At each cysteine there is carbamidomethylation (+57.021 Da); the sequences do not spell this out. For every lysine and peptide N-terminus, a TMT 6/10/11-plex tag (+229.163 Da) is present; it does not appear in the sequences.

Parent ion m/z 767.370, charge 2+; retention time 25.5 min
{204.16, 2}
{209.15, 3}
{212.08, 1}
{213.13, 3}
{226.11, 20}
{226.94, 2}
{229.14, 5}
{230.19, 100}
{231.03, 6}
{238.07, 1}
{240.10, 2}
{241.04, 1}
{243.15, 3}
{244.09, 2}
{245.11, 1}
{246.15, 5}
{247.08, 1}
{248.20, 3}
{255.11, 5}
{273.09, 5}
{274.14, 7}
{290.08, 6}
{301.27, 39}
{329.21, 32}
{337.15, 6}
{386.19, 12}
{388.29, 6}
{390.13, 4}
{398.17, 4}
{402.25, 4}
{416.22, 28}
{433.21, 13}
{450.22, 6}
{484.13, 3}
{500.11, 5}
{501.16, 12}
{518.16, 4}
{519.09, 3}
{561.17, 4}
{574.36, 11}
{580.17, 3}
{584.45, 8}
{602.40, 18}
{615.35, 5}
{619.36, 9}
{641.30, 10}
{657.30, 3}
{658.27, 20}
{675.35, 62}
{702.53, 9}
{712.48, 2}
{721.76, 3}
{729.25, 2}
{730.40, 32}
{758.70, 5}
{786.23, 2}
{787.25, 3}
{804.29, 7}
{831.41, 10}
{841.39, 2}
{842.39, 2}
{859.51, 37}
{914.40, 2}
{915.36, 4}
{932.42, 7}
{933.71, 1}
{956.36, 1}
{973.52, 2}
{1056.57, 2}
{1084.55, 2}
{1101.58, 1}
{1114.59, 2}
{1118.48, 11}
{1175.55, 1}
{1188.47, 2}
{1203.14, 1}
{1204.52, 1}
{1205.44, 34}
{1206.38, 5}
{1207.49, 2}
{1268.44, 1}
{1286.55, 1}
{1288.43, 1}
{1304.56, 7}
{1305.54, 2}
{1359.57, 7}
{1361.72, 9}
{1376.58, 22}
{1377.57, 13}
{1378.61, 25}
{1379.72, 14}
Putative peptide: VSWQEPQCDR (0.99)
Formula: C62[13C]4H101N18[15N]O21S
Calculated mass: 1532.7245 Da
Matched intensity: 53%
Bond coverage: 8 of 9
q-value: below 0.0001
Protein's organism: Mus musculus
Observed mass: 1532.725 Da
Peak annotations:
  273.09 y2-NH3
  290.08 y2
  301.27 a1
  329.21 b1
  388.29 a2
  398.17 b2-H2O
  416.22 b2
  433.21 y3-NH3
  450.22 y3
  561.17 y4-NH3
  574.36 a3
  584.45 b3-H2O
  602.40 b3
  657.30 y5-H2O
  658.27 y5-NH3
  675.35 y5
  702.53 a4
  730.40 b4
  787.25 y6-NH3
  804.29 y6
  831.41 a5
  859.51 b5
  914.40 y7-H2O
  915.36 y7-NH3
  932.42 y7
  1056.57 a7
  1084.55 b7
  1118.48 y8
  1205.44 y9
  1206.38 y9 M+1
  1359.57 b9

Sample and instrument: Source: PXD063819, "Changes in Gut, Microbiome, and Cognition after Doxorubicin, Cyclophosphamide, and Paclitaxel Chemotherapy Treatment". The sample was taken from Mus musculus. The protease used was trypsin. Recorded on Orbitrap Eclipse. MS2 resolution: low (0.5 m/z tolerance).